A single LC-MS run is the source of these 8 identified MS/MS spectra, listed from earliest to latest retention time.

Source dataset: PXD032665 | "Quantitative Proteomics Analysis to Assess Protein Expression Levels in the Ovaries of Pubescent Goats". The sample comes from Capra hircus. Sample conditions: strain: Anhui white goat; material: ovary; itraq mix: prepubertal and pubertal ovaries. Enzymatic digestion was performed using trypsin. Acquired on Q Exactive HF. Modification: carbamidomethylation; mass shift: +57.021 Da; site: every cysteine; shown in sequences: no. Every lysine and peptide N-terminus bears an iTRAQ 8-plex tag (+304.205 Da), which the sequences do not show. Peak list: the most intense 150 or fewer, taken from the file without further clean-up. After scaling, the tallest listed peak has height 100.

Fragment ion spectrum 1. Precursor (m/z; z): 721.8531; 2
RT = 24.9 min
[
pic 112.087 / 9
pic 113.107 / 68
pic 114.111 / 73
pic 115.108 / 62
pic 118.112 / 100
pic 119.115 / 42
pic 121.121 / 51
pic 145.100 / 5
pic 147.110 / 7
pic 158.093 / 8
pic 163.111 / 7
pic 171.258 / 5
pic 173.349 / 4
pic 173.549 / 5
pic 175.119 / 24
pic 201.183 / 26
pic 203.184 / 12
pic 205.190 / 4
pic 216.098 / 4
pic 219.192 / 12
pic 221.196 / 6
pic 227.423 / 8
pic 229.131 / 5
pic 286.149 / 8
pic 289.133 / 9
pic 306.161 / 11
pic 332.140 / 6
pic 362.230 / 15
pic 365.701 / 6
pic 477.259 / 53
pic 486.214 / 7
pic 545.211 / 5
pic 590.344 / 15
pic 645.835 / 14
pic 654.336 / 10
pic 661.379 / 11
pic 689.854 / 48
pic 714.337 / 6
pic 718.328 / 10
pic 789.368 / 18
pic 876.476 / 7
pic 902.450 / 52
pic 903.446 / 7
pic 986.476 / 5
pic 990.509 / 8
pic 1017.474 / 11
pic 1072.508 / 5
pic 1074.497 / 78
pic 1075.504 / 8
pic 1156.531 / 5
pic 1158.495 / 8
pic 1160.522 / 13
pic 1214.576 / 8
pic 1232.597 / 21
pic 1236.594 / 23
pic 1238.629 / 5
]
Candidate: GDIASQNM(+15.99)MR
Chance of being right: 95%
Theoretical neutral mass: 1441.6960 Da | Cleavages seen: 8 of 9 | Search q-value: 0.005 | Residues whose order the peaks leave open: S5-Q6
Ions assigned:
R-NH3 immonium: 112.09
reporter: 113.11
reporter: 114.11
reporter: 115.11
reporter: 118.11
reporter: 119.12
reporter: 121.12
y1-NH3: 158.09
y1: 175.12
y2-NH3: 289.13
y2: 306.16
b1: 362.23
b2: 477.26
b3: 590.34
b4: 661.38
precursor-CH4SO++: 689.85
y6-CH4SO: 718.33
y7-CH4SO: 789.37
b6: 876.48
y8-CH4SO: 902.45
y8-CH4SO iso1: 903.45
b7: 990.51
y9-CH4SO: 1017.47

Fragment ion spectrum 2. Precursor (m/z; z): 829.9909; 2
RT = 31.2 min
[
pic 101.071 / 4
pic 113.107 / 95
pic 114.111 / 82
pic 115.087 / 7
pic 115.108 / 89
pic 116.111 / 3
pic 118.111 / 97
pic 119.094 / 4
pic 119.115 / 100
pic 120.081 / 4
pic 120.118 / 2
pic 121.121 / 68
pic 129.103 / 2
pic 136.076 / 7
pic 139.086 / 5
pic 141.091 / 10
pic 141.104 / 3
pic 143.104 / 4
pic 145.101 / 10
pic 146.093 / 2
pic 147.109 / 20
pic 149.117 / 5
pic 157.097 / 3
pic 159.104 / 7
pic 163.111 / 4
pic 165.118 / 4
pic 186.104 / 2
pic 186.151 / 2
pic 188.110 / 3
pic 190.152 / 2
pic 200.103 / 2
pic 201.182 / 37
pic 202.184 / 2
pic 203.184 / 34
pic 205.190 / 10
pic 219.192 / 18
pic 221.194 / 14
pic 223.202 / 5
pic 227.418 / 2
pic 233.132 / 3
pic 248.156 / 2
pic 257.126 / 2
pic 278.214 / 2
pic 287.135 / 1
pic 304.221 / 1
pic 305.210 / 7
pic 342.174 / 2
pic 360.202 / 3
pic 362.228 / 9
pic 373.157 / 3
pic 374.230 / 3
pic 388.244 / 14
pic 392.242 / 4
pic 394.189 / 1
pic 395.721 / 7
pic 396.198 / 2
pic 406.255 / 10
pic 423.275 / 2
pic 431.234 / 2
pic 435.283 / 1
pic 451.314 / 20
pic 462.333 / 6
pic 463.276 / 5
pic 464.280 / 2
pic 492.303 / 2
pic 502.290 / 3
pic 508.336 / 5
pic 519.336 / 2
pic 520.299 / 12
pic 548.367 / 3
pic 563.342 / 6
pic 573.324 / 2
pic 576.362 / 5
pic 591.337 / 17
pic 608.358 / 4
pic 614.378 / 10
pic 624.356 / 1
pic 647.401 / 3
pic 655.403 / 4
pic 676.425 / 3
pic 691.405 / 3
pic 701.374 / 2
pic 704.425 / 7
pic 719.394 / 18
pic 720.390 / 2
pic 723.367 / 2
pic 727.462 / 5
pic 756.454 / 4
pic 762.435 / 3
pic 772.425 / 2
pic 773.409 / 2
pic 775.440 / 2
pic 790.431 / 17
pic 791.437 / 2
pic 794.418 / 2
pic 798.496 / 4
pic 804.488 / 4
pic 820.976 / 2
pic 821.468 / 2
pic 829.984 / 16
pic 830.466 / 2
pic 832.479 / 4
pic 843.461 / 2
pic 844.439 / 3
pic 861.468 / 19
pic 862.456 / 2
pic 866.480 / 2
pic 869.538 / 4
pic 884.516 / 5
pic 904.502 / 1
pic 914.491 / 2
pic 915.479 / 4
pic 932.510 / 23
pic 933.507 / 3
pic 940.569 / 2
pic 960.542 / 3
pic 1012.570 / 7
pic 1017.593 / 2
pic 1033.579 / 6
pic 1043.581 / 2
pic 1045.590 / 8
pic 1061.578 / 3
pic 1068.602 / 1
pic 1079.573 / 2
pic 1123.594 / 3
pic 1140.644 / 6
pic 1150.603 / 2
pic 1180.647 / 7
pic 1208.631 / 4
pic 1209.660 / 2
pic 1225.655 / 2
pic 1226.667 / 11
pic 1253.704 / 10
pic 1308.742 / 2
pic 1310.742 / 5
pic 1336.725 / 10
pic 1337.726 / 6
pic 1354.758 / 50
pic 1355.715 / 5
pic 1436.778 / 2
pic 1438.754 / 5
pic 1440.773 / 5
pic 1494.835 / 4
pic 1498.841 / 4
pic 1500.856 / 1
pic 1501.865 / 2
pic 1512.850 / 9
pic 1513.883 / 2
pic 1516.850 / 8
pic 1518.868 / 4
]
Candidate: TNAQAAALYK
Chance of being right: 90%
Theoretical neutral mass: 1657.9613 Da | Cleavages seen: 9 of 9 | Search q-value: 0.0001 | Residues whose order the peaks leave open: none
Ions assigned:
Q immonium: 101.07
reporter: 113.11
reporter: 114.11
reporter: 115.11
reporter: 116.11
reporter: 118.11
reporter: 119.12
reporter: 120.12
reporter: 121.12
Y immonium: 136.08
cleaved tag: 305.21
internal AQAA: 342.17
b1: 406.26
y1: 451.31
a2: 492.30
b2-H2O: 502.29
b2: 520.30
a3: 563.34
b3-H2O: 573.32
b3: 591.34
y2: 614.38
b4-H2O: 701.37
b4: 719.39
y3: 727.46
a5: 762.44
b5-H2O: 772.43
b5-NH3: 773.41
b5: 790.43
b5 iso1: 791.44
y4: 798.50
precursor-H2O++: 820.98
precursor++: 829.98
b6-H2O: 843.46
b6-NH3: 844.44
b6: 861.47
y5: 869.54
b7-H2O: 914.49
b7-NH3: 915.48
b7: 932.51
b7 iso1: 933.51
y6: 940.57
a8: 1017.59
b8: 1045.59
y9: 1253.70

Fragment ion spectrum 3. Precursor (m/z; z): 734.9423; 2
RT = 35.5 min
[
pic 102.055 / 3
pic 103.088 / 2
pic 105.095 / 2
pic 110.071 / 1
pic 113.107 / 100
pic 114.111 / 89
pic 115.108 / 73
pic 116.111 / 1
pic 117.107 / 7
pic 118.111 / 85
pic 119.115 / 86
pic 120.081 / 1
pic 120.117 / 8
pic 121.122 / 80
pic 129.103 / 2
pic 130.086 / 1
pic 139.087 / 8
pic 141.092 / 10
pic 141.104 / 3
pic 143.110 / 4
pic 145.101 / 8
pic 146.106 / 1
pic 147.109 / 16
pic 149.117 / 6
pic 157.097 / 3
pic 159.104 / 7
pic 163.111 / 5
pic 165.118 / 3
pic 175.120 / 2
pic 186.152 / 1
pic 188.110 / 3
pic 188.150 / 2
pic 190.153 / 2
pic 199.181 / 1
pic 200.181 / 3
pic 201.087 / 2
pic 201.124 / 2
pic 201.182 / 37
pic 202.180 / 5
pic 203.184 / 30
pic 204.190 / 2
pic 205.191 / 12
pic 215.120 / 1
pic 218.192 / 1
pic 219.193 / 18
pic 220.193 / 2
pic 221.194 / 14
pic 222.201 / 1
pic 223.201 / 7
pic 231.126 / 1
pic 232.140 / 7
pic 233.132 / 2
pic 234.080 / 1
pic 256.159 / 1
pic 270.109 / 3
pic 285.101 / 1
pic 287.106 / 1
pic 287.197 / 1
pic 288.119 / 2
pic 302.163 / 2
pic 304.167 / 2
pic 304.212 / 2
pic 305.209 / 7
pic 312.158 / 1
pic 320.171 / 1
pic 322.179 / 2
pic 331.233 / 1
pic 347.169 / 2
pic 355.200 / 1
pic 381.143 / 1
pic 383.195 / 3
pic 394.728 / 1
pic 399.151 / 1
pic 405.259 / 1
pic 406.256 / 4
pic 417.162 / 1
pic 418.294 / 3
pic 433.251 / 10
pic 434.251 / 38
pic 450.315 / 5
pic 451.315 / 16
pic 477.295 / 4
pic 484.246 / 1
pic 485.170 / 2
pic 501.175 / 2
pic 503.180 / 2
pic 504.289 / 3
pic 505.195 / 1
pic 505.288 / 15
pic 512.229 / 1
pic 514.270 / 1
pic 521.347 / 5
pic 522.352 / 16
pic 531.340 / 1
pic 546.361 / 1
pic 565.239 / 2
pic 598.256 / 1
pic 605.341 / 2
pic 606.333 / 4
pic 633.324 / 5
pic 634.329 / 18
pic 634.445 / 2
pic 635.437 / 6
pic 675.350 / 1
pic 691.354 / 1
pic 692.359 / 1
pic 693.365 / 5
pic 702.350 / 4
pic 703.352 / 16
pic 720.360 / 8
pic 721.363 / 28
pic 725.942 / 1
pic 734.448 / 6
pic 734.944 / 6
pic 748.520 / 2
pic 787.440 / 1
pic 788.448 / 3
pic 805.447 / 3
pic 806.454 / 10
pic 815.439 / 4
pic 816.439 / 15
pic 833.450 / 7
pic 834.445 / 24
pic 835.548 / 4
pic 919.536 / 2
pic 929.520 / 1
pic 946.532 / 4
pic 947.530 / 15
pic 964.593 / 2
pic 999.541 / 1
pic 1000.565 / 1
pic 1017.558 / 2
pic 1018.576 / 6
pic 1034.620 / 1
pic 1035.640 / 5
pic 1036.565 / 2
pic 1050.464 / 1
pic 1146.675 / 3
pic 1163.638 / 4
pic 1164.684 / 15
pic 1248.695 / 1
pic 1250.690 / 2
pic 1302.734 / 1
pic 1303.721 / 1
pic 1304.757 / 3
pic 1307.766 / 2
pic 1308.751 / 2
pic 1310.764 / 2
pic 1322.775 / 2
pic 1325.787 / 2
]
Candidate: EAESLIAK
Chance of being right: 99%
Theoretical neutral mass: 1467.8758 Da | Cleavages seen: 7 of 7 | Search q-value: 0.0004 | Residues whose order the peaks leave open: none
Ions assigned:
E immonium: 102.06
reporter: 113.11
reporter: 114.11
reporter: 115.11
reporter: 116.11
reporter: 117.11
reporter: 118.11
reporter: 119.12
reporter: 120.12
reporter: 121.12
internal AES-H2O: 270.11
internal AES: 288.12
cleaved tag: 305.21
a1: 406.26
b1: 434.25
y1: 451.32
a2: 477.30
b2: 505.29
y2: 522.35
a3: 606.33
b3: 634.33
y3: 635.44
a4: 693.37
b4-H2O: 703.35
b4: 721.36
precursor-H2O++: 725.94
precursor++: 734.94
y4: 748.52
a5: 806.45
b5-H2O: 816.44
b5: 834.45
y5: 835.55
a6: 919.54
b6-H2O: 929.52
b6: 947.53
y6: 964.59
b7-H2O: 1000.57
b7: 1018.58
y7: 1035.64

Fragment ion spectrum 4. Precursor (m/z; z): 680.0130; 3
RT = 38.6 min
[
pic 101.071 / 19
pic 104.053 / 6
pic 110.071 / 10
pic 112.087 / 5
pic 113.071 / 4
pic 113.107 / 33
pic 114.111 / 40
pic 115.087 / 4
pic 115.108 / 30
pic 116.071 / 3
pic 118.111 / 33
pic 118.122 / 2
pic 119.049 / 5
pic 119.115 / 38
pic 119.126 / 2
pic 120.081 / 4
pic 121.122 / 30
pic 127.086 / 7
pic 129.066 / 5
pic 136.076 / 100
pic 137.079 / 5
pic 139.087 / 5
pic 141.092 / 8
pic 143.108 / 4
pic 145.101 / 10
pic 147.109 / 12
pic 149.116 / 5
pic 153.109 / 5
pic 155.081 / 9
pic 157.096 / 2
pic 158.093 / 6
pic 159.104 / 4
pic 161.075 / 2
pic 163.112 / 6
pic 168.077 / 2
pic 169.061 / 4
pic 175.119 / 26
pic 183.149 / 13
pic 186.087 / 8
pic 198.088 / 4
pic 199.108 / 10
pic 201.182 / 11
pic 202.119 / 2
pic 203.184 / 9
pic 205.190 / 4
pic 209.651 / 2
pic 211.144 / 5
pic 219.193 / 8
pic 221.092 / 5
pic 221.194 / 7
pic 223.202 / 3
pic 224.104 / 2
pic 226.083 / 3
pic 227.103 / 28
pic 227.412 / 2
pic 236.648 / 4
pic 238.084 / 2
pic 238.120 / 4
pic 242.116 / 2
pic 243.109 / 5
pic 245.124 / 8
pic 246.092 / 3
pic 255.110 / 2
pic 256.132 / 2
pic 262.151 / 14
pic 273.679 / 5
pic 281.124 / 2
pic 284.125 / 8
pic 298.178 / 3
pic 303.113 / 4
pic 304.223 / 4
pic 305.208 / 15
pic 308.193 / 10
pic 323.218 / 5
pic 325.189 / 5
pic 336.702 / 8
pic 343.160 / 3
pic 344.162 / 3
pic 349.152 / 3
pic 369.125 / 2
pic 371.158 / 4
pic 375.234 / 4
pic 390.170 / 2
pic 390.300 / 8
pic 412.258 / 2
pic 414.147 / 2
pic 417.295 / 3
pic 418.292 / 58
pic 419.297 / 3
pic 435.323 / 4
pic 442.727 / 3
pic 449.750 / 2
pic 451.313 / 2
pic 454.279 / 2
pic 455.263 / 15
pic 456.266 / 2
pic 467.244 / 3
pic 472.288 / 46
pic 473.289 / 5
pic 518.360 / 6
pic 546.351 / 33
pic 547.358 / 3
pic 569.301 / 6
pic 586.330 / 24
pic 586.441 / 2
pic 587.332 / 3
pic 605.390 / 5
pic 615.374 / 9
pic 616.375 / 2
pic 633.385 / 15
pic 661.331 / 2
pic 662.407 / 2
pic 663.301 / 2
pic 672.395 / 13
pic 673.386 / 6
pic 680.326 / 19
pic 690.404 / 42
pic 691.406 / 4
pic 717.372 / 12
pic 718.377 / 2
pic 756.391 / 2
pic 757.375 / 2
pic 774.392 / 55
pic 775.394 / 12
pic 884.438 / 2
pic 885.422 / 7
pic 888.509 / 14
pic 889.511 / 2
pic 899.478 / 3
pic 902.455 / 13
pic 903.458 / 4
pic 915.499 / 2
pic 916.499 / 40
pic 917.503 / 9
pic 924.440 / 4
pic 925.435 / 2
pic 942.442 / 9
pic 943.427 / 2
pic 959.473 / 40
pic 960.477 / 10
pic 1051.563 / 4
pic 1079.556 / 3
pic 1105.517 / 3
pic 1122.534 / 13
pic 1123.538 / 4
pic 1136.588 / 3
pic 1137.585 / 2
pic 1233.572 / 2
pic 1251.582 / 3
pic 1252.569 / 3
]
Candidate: LQSGPEYGQGMNPISR
Chance of being right: 99%
Theoretical neutral mass: 2037.0256 Da | Cleavages seen: 15 of 15 | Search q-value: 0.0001 | Residues whose order the peaks leave open: none
Ions assigned:
Q immonium: 101.07
M immonium: 104.05
R-NH3 immonium: 112.09
reporter: 113.11
reporter: 114.11
reporter: 115.11
reporter: 118.11
reporter: 118.12
reporter: 119.12
reporter: 121.12
internal GP-CO: 127.09
Y immonium: 136.08
Y immonium iso1: 137.08
internal GP: 155.08
y1-NH3: 158.09
y1: 175.12
internal PI-CO: 183.15
internal GQ: 186.09
internal PE-CO: 199.11
internal PI: 211.14
internal YG: 221.09
internal SGP-H2O: 224.10
internal PE: 227.10
y4++: 236.65
internal SGP: 242.12
internal GQG: 243.11
y2-NH3: 245.12
internal MN: 246.09
y2: 262.15
internal GPE: 284.13
internal PIS: 298.18
internal GMN: 303.11
internal NPI: 325.19
internal YGQ: 349.15
internal SGPE: 371.16
y3: 375.23
a1: 390.30
b1: 418.29
b1 iso1: 419.30
y8-H2O++: 442.73
y4-H2O: 454.28
y4-NH3: 455.26
y4-NH3 iso1: 456.27
y4: 472.29
y4 iso1: 473.29
a2: 518.36
b2: 546.35
b2 iso1: 547.36
y5-NH3: 569.30
y5: 586.33
y5 iso1: 587.33
a3: 605.39
b3-H2O: 615.37
b3-H2O iso1: 616.38
b3: 633.39
b4-H2O: 672.40
b4-NH3: 673.39
b4: 690.40
b4 iso1: 691.41
y6: 717.37
y6 iso1: 718.38
y7-H2O: 756.39
y7-NH3: 757.38
y7: 774.39
y7 iso1: 775.39
y8-H2O: 884.44
y8-NH3: 885.42
a6: 888.51
a6 iso1: 889.51
b6-NH3: 899.48
y8: 902.46
y8 iso1: 903.46
b6: 916.50
b6 iso1: 917.50
y9-NH3: 942.44
y9: 959.47
y9 iso1: 960.48
b7: 1079.56
y10-NH3: 1105.52
y10: 1122.53
y10 iso1: 1123.54
b8: 1136.59
b8 iso1: 1137.59
y11-H2O: 1233.57
y11: 1251.58

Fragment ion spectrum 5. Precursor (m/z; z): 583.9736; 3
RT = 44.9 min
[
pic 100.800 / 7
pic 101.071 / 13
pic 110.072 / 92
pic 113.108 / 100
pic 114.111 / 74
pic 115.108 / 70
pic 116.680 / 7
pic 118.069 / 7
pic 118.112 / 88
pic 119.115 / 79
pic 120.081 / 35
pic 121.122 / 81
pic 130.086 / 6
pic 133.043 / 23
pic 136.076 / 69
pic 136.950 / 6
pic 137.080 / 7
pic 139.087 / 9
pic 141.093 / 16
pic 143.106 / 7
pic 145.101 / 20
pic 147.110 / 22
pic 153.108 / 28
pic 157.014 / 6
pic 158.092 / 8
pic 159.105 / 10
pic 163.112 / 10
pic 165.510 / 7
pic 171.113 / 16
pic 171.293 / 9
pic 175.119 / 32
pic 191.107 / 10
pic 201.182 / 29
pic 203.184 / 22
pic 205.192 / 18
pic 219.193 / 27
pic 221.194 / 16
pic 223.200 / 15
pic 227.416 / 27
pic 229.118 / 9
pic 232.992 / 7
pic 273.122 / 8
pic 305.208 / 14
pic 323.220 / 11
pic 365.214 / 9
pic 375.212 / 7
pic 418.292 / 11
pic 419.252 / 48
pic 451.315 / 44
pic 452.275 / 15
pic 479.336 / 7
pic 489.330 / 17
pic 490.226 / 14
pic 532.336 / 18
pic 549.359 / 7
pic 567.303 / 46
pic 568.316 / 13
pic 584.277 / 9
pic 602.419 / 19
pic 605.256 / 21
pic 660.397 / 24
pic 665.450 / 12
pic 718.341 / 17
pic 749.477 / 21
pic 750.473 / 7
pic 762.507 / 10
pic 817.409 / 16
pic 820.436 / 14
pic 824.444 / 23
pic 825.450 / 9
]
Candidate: NLQCLVIDEADR
Chance of being right: 99%
Theoretical neutral mass: 1748.9034 Da | Cleavages seen: 9 of 11 | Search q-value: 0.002 | Residues whose order the peaks leave open: E9-D11
Ions assigned:
Q immonium: 101.07
reporter: 113.11
reporter: 114.11
reporter: 115.11
reporter: 118.11
reporter: 119.12
reporter: 121.12
C(cam) immonium: 133.04
y1-NH3: 158.09
y1: 175.12
y2-NH3: 273.12
b1: 419.25
y4: 490.23
b2: 532.34
y5: 605.26
b3: 660.40
y6: 718.34
y7: 817.41
b4: 820.44

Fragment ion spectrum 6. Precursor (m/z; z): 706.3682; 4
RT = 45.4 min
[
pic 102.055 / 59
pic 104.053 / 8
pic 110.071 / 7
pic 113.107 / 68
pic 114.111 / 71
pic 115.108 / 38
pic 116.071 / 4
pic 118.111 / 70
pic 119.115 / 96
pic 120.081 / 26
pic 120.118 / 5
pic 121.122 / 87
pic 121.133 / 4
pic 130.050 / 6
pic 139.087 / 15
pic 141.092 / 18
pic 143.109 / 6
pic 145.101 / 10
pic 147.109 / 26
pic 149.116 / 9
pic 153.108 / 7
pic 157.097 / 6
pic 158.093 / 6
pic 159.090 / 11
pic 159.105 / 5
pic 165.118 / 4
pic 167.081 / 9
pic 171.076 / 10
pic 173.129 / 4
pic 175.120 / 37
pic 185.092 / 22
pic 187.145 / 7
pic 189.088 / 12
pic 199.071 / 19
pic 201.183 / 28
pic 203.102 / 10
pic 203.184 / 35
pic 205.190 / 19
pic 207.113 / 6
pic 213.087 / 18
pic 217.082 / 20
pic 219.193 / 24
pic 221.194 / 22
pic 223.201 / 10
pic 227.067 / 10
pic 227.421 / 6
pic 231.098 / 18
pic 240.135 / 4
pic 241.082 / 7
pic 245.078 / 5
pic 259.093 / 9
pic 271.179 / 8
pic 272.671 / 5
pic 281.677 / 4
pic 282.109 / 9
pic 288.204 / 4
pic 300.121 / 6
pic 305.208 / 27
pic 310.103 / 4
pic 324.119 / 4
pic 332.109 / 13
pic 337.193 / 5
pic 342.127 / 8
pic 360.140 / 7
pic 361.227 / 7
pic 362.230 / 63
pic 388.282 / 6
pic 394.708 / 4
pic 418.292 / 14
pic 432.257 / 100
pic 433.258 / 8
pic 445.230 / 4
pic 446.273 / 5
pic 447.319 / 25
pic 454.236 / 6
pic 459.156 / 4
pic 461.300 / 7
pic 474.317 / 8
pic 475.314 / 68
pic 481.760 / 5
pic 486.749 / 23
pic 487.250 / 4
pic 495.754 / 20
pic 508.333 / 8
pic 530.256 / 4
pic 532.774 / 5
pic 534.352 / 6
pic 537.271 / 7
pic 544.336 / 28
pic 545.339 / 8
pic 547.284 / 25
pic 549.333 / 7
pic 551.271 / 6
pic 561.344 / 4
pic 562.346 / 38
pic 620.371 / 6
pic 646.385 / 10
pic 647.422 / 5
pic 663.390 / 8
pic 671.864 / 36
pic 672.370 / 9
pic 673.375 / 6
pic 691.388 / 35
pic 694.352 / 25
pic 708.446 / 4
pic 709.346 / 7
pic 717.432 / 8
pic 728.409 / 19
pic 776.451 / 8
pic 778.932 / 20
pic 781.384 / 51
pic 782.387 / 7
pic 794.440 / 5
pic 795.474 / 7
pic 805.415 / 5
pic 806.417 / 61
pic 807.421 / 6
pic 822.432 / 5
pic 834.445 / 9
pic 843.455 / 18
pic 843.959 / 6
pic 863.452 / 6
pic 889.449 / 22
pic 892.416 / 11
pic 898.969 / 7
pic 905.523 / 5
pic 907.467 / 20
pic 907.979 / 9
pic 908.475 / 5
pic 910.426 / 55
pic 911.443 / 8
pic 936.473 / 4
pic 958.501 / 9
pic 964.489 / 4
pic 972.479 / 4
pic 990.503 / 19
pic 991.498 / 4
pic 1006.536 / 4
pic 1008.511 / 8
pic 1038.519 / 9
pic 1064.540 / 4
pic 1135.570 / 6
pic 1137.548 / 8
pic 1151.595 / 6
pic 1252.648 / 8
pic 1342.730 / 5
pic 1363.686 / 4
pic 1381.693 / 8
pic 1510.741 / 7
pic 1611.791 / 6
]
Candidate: GLSEDTTEETLKESFDGSIR
Chance of being right: 99%
Theoretical neutral mass: 2821.4443 Da | Cleavages seen: 18 of 19 | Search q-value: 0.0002 | Residues whose order the peaks leave open: G17-S18
Ions assigned:
E immonium: 102.06
reporter: 113.11
reporter: 114.11
reporter: 115.11
reporter: 118.11
reporter: 119.12
reporter: 120.12
reporter: 121.12
y1-NH3: 158.09
y1: 175.12
internal TT-H2O: 185.09
internal SE-CO: 189.09
internal SE-H2O: 199.07
internal TT: 203.10
internal TE-H2O: 213.09
internal SE: 217.08
internal ED-H2O: 227.07
internal TE: 231.10
internal EE-H2O: 241.08
internal ED: 245.08
internal EE: 259.09
y2-NH3: 271.18
y2: 288.20
internal SED: 332.11
internal TEE-H2O: 342.13
internal TEE: 360.14
b1: 362.23
y4: 432.26
y4 iso1: 433.26
a2: 447.32
b2: 475.31
y5-NH3: 530.26
a3: 534.35
b3-H2O: 544.34
b3-H2O iso1: 545.34
y5: 547.28
b3: 562.35
y9++: 671.86
y9++ iso1: 672.37
b4: 691.39
y6: 694.35
y10++: 728.41
y11++: 778.93
y7: 781.38
y7 iso1: 782.39
b5: 806.42
b5 iso1: 807.42
y12-H2O++: 834.45
y12++: 843.46
y12++ iso1: 843.96
b6-H2O: 889.45
y8-H2O: 892.42
y13-H2O++: 898.97
b6: 907.47
b6 iso1: 908.48
y8: 910.43
y14++: 958.50
b7-H2O: 990.50
b7-H2O iso1: 991.50
b7: 1008.51
b8: 1137.55
y9: 1342.73

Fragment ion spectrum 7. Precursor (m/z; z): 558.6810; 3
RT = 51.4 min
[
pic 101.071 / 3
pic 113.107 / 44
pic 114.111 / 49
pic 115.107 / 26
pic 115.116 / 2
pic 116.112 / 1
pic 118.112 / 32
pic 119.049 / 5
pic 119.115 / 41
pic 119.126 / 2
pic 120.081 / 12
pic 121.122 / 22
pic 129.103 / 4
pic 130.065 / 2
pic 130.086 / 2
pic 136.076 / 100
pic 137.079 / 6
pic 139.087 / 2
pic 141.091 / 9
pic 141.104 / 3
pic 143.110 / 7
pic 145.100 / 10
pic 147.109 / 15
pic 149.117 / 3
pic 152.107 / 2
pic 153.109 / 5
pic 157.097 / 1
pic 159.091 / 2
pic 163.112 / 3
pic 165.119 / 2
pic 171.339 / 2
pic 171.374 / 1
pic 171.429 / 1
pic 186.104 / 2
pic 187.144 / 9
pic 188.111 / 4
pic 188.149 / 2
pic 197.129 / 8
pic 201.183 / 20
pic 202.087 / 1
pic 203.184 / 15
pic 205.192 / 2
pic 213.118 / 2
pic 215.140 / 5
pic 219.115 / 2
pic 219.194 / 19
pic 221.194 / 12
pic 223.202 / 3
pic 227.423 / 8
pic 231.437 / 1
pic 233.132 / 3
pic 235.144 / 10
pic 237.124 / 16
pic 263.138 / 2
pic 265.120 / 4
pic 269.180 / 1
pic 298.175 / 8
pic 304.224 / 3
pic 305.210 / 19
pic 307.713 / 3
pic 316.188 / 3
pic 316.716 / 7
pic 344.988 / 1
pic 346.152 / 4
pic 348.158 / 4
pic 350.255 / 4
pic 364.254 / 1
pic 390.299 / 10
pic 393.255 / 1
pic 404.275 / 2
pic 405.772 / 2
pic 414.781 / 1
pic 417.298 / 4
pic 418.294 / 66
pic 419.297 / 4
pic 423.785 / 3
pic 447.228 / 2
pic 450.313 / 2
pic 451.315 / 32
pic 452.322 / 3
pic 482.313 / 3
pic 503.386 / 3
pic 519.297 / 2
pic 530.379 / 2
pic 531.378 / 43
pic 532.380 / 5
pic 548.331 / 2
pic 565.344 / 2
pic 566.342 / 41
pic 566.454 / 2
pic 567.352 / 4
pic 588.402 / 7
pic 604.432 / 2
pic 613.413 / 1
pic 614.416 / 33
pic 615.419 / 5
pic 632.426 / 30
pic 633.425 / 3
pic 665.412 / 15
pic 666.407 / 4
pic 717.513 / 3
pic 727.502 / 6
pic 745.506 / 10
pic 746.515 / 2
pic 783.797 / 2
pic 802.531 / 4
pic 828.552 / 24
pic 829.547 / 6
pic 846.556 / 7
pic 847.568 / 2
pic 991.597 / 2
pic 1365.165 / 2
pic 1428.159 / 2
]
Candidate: ILTLTYVDK
Chance of being right: 99%
Theoretical neutral mass: 1673.0225 Da | Cleavages seen: 8 of 8 | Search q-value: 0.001 | Residues whose order the peaks leave open: none
Ions assigned:
reporter: 113.11
reporter: 114.11
reporter: 115.11
reporter: 115.12
reporter: 116.11
reporter: 118.11
reporter: 119.12
reporter: 121.12
Y immonium: 136.08
Y immonium iso1: 137.08
internal LT-CO: 187.14
internal LT-CO iso1: 188.15
internal LT-H2O: 197.13
internal LT: 215.14
internal YV-CO: 235.14
internal YV: 263.14
cleaved tag: 305.21
a1: 390.30
b1: 418.29
b1 iso1: 419.30
y1: 451.32
y1 iso1: 452.32
a2: 503.39
b2: 531.38
b2 iso1: 532.38
y2-H2O: 548.33
y2: 566.34
a3: 604.43
b3-H2O: 614.42
b3-H2O iso1: 615.42
b3: 632.43
b3 iso1: 633.43
y3: 665.41
a4: 717.51
b4-H2O: 727.50
b4: 745.51
b4 iso1: 746.52
b5-H2O: 828.55
b5: 846.56

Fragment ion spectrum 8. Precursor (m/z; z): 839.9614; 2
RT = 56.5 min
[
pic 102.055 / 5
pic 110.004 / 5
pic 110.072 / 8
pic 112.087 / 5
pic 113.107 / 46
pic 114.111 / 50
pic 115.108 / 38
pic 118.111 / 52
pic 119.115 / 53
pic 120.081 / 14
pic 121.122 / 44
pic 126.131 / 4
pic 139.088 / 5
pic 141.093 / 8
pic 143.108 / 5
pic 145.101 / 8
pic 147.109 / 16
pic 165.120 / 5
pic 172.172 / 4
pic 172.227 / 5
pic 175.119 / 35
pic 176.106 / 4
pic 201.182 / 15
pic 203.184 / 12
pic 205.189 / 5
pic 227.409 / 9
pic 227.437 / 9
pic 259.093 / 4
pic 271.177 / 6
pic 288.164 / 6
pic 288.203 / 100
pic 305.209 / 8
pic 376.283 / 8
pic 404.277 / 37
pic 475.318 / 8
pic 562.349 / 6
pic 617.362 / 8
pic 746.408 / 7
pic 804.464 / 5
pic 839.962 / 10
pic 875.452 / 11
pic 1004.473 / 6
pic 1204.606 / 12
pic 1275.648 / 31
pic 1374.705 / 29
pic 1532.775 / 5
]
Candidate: VASLEEELTDLR
Chance of being right: 99%
Theoretical neutral mass: 1677.9092 Da | Cleavages seen: 9 of 11 | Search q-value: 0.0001 | Residues whose order the peaks leave open: L8-D10
Ions assigned:
E immonium: 102.06
R-NH3 immonium: 112.09
reporter: 113.11
reporter: 114.11
reporter: 115.11
reporter: 118.11
reporter: 119.12
reporter: 121.12
y1: 175.12
internal EE: 259.09
y2-NH3: 271.18
y2: 288.20
a1: 376.28
b1: 404.28
b2: 475.32
b3: 562.35
y5: 617.36
y6: 746.41
b5: 804.46
precursor++: 839.96
y7: 875.45
y8: 1004.47
y10: 1204.61
y11: 1275.65